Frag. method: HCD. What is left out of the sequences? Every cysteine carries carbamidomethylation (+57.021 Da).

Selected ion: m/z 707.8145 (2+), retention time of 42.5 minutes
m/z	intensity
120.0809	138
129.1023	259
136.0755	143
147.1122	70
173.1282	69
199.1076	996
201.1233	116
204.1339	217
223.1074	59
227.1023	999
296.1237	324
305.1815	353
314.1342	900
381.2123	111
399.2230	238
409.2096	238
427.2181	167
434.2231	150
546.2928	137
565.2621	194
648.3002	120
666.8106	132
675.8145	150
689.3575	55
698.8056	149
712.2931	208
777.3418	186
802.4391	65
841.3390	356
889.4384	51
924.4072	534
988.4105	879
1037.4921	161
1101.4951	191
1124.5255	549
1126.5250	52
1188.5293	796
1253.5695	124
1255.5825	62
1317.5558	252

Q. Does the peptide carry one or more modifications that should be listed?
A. Yes. Modification list: oxidation on M7.

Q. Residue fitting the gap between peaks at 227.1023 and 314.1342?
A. For a gap of 87.0319, the match is serine (S), with residue mass 87.0320.

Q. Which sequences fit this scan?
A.
  PESIFEM[Oxidation]METGK (probable)
  PESIFEMM[Oxidation]ETGK (outside chance)

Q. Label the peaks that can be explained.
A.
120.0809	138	imm. F
129.1023	259	y(1)-H2O
136.0755	143	?
147.1122	70	y(1)
173.1282	69	int SI-CO
199.1076	996	a(2)
201.1233	116	int SI
204.1339	217	y(2)
223.1074	59	?
227.1023	999	b(2)
296.1237	324	b(3)-H2O
305.1815	353	y(3)
314.1342	900	b(3)
381.2123	111	?
399.2230	238	a(4)
409.2096	238	b(4)-H2O
427.2181	167	b(4)
434.2231	150	y(4)
546.2928	137	?
565.2621	194	y(5)
648.3002	120	y(6)-CH4SO
666.8106	132	?
675.8145	150	prec-CH4SO++
689.3575	55	?
698.8056	149	prec-H2O++
712.2931	208	y(6)
777.3418	186	y(7)-CH4SO
802.4391	65	?
841.3390	356	y(7)
889.4384	51	?
924.4072	534	y(8)-CH4SO
988.4105	879	y(8)
1037.4921	161	y(9)-CH4SO
1101.4951	191	y(9)
1124.5255	549	y(10)-CH4SO
1126.5250	52	?
1188.5293	796	y(10)
1253.5695	124	y(11)-CH4SO
1255.5825	62	?
1317.5558	252	y(11)

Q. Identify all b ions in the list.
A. b2, b3 and b4.

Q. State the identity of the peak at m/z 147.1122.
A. The peak at m/z 147.1122 is the ion y(1), which here means the last residue (K), charge 1+.

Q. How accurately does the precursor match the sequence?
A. Theoretical m/z = 707.8151, thus error = -0.8 ppm.